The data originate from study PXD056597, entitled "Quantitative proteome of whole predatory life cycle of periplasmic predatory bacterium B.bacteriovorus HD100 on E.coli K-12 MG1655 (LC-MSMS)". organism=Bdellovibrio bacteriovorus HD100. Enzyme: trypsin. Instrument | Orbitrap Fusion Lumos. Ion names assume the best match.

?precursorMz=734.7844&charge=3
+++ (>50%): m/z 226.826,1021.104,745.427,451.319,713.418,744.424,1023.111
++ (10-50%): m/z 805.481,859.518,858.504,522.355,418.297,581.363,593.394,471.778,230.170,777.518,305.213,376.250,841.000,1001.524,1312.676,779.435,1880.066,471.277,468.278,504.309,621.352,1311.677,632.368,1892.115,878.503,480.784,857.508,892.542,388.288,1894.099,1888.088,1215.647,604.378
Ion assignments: y1 = 451.319; y2 = 522.355; y3 = 593.394; y5 = 777.518; y6 = 892.542; b1 = 376.250; b2 = 504.309; b3 = 632.368; b4 = 779.435; b5 = 878.503; b7(2+) = 713.418; b9(2+) = 805.481; b10(2+) = 841.000; a3 = 604.378; tag ion = 305.213
Interpretation: [+304.2071]-AQQFVK[+304.2071]DALAAK[+304.2071]
Reliability: 99%
Monoisotopic mass: 2201.3354 Da; Mass error: -1.8 ppm; Share of listed intensity explained: 36%; Bond coverage: 10 of 11; Order not shown by the fragments: A8-L9